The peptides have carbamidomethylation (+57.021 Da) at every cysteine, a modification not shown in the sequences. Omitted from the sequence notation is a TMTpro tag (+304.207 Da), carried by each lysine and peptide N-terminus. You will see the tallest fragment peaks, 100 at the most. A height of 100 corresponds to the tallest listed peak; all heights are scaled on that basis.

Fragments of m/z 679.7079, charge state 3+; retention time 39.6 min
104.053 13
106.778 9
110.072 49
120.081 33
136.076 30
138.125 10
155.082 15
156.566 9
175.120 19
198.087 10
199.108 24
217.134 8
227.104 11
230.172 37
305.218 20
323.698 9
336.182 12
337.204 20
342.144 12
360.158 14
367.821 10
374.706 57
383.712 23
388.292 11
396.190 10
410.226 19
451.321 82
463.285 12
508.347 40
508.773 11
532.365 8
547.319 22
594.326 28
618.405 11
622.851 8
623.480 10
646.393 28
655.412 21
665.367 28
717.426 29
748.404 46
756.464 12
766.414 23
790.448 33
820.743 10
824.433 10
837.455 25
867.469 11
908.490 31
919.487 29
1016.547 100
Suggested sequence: GTMATAALPESGSSLALR, 99%
Mods: only the fixed ones; Theoretical neutral mass: 2036.0897 Da; Precursor error: +6.0 ppm; Share of listed intensity explained: 39%; Residues the ladder does not order: G1-T2, S11-G12, S13-L17
Labelled peaks:
| m/z | ion |
|---|---|
| 104.053 | M immonium |
| 175.120 | y1 |
| 305.218 | intact tag |
| 323.698 | y6 2+ |
| 463.285 | b2 |
| 508.773 | y10 2+ |
| 594.326 | b3 |
| 646.393 | y6 |
| 665.367 | b4 |
| 748.404 | b5-H2O |
| 766.414 | b5 |
| 790.448 | y8 |
| 837.455 | b6 |
| 908.490 | b7 |
| 919.487 | y9 |
| 1016.547 | y10 |

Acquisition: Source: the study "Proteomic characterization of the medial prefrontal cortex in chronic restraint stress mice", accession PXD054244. The sample was prepared from Mus musculus. Proteolysis: trypsin. Instrument used: Orbitrap Fusion Lumos.